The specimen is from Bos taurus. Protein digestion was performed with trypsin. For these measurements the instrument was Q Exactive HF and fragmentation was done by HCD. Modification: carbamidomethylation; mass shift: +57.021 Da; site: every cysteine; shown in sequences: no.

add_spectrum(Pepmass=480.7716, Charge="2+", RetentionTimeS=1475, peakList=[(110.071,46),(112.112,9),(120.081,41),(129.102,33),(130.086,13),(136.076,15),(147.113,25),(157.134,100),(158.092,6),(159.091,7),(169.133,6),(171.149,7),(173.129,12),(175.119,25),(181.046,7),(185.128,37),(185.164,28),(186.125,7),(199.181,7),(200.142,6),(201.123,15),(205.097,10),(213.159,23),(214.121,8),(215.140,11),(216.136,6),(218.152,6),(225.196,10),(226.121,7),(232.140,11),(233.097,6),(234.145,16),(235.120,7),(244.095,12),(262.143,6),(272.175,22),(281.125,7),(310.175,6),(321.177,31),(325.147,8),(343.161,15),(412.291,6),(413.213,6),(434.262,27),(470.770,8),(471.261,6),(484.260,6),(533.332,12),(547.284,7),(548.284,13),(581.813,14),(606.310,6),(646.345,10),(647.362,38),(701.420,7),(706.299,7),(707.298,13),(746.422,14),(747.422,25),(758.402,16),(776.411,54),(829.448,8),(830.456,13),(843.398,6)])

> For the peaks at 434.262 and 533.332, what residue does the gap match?
The interval measures 99.070 and matches valine (V), residue mass 99.068.

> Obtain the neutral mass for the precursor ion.
First m/z − 1.00728, then × 2: 959.529 Da.

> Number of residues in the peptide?
Residue count: 9.

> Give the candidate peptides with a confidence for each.
ALENVLSSK (almost certain)

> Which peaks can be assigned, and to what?
129.102 is y1-H2O | 130.086 is y1-NH3 | 147.113 is y1 | 157.134 is a2 | 185.128 is b2 | 216.136 is y2-H2O | 234.145 is y2 | 321.177 is y3 | 343.161 is internal ENV | 434.262 is y4 | 533.332 is y5 | 758.402 is y7-H2O | 776.411 is y7